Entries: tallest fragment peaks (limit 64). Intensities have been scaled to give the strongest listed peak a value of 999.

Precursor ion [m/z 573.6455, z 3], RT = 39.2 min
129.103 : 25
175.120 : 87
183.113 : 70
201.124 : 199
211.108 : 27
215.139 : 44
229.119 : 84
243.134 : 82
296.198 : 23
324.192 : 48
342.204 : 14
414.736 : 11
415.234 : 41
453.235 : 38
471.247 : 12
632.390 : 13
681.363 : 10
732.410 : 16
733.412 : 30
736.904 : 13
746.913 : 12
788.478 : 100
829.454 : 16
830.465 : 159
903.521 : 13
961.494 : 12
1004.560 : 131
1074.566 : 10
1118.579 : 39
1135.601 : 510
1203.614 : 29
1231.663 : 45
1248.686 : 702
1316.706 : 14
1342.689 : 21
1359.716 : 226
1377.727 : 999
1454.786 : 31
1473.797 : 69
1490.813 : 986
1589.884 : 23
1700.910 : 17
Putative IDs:
1) EVIEIMTDRGSGKKR | firm
PTMs: none | Chemical formula: C71H127N23O24S | Theoretical neutral mass: 1717.9145 Da | Error: +0.1 ppm | Bond coverage: 9 of 14
Assignments: y1 = 175.120, y6 = 632.390, y8 = 903.521, y9 = 1004.560, y10 = 1135.601, y11 = 1248.686, y12 = 1377.727, y13 = 1490.813, y14 = 1589.884, b2 = 229.119, b3 = 342.204, b4 = 471.247, y10-NH3 = 1118.579, y11-NH3 = 1231.663, y12-H2O = 1359.716, y13-NH3 = 1473.797, y13-H2O++ = 736.904, b2-H2O = 211.108, b3-H2O = 324.192, b4-H2O = 453.235, a2 = 201.124, int IE-CO = 215.139, int IE = 243.134

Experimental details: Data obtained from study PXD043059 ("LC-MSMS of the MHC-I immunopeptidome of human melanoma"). Biological source: Homo sapiens. Conditions of this sample: extract: MHC class I immunoprecipitated peptides. Protease treatment was omitted before the peptides were measured. Instrument of acquisition: orbitrap.